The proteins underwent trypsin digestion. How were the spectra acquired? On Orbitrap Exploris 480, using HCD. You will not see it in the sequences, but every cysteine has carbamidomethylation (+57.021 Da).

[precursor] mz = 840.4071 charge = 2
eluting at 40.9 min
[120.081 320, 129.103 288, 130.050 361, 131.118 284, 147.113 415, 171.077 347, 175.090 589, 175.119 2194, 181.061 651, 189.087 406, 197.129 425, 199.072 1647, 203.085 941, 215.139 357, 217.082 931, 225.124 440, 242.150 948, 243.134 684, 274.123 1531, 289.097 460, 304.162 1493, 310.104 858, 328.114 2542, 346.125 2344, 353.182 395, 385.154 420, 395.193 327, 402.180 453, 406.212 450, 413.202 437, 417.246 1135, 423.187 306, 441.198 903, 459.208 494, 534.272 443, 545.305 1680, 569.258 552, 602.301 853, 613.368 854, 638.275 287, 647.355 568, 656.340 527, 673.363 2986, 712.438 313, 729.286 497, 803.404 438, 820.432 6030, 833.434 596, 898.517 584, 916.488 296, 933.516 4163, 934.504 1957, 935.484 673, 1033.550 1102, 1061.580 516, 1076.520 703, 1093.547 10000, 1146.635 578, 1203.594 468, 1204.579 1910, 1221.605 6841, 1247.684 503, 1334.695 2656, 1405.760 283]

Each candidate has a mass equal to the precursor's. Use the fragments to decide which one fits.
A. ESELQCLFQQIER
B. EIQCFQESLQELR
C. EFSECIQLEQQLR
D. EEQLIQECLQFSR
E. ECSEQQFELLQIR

Chosen: A (ESELQCLFQQIER).

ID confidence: 99%
Explained peaks: 120.08 -> Imm-F, 175.12 -> y1, 189.09 -> a2, 199.07 -> b2-H2O, 215.14 -> int EL-CO, 217.08 -> b2, 225.12 -> int EL-H2O, 242.15 -> int LQ, 243.13 -> int EL, 289.10 -> int QC, 304.16 -> y2, 328.11 -> b3-H2O, 346.13 -> b3, 402.18 -> int LQC, 417.25 -> y3, 441.20 -> b4-H2O, 459.21 -> b4, 545.31 -> y4, 569.26 -> b5-H2O, 602.30 -> y9-H2O^2+, 656.34 -> y5-NH3, 673.36 -> y5, 729.29 -> b6-H2O, 803.40 -> y6-NH3, 820.43 -> y6, 916.49 -> y7-NH3, 933.52 -> y7, 1076.52 -> y8-NH3, 1093.55 -> y8, 1203.59 -> y9-H2O, 1204.58 -> y9-NH3, 1221.61 -> y9, 1334.70 -> y10
Likely interfering peptide: MAAASTLVTWLQCVK, charge 2, m/z 839.94; its peaks: 147.11 -> y1, 203.09 -> b2, 274.12 -> b3, 406.21 -> y3, 534.27 -> y4, 647.36 -> y5, 833.43 -> y6, 1033.55 -> y8, 1146.64 -> y9, 1247.68 -> y10, 1405.76 -> y12